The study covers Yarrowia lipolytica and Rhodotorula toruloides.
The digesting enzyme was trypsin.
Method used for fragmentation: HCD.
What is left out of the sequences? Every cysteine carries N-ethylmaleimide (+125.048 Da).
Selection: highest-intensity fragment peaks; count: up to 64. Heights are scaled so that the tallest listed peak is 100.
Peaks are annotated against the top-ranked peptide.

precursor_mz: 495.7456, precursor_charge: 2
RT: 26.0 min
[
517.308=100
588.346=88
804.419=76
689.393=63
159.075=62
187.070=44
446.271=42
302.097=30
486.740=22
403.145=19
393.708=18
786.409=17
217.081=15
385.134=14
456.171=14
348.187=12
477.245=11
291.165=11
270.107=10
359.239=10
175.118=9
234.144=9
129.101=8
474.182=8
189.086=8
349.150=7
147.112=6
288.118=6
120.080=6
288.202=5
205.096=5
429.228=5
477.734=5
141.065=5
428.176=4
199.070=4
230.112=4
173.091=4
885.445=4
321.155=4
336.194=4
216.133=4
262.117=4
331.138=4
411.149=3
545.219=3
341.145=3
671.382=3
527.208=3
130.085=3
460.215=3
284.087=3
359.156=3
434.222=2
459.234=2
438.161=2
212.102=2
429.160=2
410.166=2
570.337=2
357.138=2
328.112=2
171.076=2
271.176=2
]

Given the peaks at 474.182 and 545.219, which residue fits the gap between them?
The two peaks differ by 71.037; this matches alanine (A), residue mass 71.037.

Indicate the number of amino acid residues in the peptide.
Residues: 10.

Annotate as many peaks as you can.
175.118 is y1, 288.202 is y2, 359.239 is y3, 446.271 is y4, 517.308 is y5, 588.346 is y6, 689.393 is y7, 804.419 is y8, 187.070 is b2, 302.097 is b3, 403.145 is b4, 474.182 is b5, 545.219 is b6, 271.176 is y2-NH3, 570.337 is y6-H2O, 671.382 is y7-H2O, 336.194 is y7-H2O++, 786.409 is y8-H2O, 393.708 is y8-H2O++, 429.228 is y9-H2O++, 284.087 is b3-H2O, 385.134 is b4-H2O, 456.171 is b5-H2O, 527.208 is b6-H2O, 159.075 is a2, 486.740 is parent-H2O++, 173.091 is internal TA, 189.086 is internal DT-CO, 199.070 is internal DT-H2O, 212.102 is internal AAS-H2O, 217.081 is internal DT, 230.112 is internal AAS, 270.107 is internal ADT-H2O, 288.118 is internal ADT, 359.156 is internal ADTA

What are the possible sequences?
DADTAASAIR (confidence 0.99)

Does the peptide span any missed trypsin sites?
None present.

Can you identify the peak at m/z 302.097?
The identity of the m/z 302.097 peak is b3: the first 3 residues (DAD), charge 1+.

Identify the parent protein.
Cleavage stimulation factor subunit 2 (Rt10032_c02g0718, A0A511K8N3, Rhodotorula toruloides), residues 64 to 73; the same sequence is also encoded elsewhere (other genes: 3).

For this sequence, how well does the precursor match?
By calculation the m/z is 495.7462, which means an error of -1.2 ppm.